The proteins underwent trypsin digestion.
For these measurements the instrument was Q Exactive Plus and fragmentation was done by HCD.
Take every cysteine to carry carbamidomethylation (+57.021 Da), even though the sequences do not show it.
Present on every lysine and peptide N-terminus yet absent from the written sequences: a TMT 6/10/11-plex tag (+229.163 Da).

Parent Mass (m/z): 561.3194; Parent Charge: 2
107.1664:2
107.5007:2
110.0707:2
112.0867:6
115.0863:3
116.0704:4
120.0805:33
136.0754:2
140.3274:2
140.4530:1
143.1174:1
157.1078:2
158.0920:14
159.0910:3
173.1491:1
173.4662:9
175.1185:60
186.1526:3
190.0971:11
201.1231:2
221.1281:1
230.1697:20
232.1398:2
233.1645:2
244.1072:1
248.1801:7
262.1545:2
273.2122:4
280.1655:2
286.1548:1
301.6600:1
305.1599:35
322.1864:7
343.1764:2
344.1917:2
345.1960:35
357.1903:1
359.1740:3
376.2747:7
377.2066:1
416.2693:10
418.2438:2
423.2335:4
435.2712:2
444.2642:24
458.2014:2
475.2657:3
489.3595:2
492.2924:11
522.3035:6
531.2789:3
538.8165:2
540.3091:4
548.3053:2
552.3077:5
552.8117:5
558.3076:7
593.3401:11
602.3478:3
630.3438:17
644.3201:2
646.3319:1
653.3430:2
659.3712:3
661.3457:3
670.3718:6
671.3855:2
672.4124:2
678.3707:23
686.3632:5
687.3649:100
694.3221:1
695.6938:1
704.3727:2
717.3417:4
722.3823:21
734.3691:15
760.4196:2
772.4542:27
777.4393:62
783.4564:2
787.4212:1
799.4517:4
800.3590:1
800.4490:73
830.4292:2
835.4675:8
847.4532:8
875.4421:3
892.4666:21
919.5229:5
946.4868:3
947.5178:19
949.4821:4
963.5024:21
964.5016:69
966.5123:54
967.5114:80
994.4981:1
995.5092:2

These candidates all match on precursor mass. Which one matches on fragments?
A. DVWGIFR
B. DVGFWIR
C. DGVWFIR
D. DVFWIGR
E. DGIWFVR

DVWGIFR (A).

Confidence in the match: 0.99
Annotation:
112.0867	imm. R-NH3
120.0805	imm. F
157.1078	y1-H2O+
158.0920	y1-NH3+
159.0910	imm. W
175.1185	y1+
230.1697	intact tag
244.1072	int(WG)
286.1548	int(VW)
305.1599	y2-NH3+
322.1864	y2+
343.1764	int(VWG)
345.1960	b1+
357.1903	int(WGI)
416.2693	a2+
418.2438	y3-NH3+
435.2712	y3+
444.2642	b2+
475.2657	y4-NH3+
492.2924	y4+
552.3077	precursor-H2O++
552.8117	precursor-H2O++ iso1
602.3478	a3+
630.3438	b3+
659.3712	a4+
661.3457	y5-NH3+
678.3707	y5+
687.3649	b4+
760.4196	y6-NH3+
772.4542	a5+
777.4393	y6+
800.4490	b5+
919.5229	a6+
947.5178	b6+